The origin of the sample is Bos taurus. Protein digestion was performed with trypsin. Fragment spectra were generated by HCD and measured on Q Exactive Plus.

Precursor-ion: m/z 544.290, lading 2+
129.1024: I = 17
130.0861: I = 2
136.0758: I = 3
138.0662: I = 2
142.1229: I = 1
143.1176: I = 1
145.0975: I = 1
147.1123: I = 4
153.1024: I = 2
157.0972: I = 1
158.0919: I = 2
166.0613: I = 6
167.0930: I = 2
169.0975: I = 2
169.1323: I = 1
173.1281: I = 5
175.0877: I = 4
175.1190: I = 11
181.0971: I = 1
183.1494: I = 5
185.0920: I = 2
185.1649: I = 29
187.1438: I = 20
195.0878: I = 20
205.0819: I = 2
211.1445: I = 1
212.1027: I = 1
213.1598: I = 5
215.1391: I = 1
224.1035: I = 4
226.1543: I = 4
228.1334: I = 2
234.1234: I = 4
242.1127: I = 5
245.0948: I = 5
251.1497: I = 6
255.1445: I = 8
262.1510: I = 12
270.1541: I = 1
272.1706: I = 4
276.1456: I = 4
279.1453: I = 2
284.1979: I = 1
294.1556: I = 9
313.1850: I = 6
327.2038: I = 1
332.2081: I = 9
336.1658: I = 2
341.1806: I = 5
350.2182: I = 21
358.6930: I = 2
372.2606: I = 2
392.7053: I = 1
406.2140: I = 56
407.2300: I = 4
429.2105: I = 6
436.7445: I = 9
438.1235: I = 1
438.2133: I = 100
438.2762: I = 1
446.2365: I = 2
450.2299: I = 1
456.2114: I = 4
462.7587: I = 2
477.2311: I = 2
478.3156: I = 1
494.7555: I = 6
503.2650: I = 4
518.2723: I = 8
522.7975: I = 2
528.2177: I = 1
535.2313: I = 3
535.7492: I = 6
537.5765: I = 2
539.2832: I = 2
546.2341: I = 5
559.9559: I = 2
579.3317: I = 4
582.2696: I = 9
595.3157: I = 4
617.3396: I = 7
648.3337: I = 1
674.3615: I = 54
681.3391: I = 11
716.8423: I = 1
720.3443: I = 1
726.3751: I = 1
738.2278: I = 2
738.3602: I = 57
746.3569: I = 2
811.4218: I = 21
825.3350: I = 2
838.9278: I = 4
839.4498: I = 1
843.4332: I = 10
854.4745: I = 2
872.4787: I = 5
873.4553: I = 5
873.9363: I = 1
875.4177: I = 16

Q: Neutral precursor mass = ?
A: Taking the proton mass 1.00728 off the m/z and then multiplying by 2 gives 1086.565 Da.

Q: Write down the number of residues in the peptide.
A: Number of residues: 9.

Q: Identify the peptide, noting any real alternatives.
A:
- VIHGVYM[Oxidation]PR [0.99]

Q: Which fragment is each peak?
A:
- 175.1190: y1
- 272.1706: y2
- 582.2696: y4
- 681.3391: y5
- 738.3602: y6
- 875.4177: y7
- 438.2133: y7²⁺
- 494.7555: y8²⁺
- 213.1598: b2
- 350.2182: b3
- 158.0919: y1-NH3
- 255.1445: y2-NH3
- 518.2723: y4-CH4SO
- 617.3396: y5-CH4SO
- 674.3615: y6-CH4SO
- 811.4218: y7-CH4SO
- 406.2140: y7-CH4SO²⁺
- 462.7587: y8-CH4SO²⁺
- 332.2081: b3-H2O
- 185.1649: a2
- 294.1556: HGV internal
- 136.0758: Imm-Y

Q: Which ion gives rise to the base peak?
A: The peak at m/z 438.2133 is assigned to y7²⁺, which represents the last 7 residues (HGVYMPR), charge 2+.